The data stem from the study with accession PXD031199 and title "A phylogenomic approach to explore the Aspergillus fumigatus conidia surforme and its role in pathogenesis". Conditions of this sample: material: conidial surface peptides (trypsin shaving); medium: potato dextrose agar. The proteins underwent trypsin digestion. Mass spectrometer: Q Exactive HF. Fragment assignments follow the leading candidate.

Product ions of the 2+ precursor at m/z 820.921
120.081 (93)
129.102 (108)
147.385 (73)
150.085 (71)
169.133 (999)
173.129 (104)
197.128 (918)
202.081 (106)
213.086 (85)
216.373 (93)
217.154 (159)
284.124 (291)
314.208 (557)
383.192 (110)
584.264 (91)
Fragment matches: b(2) (202.081); y(2) (217.154); int. PDA (284.124); y(3) (314.208); int. PDAV (383.192); b(6) (584.264)
Top candidate: SNPDAVSLEDTVVPVV
ID confidence: 0.90
Mods: none; Matched intensity: 34%; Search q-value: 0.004; Precursor neutral mass: 1639.827 Da; Cleavage: one end was not made by the enzyme; Order not shown by the fragments: S1-N2, P3-V6, S7-V13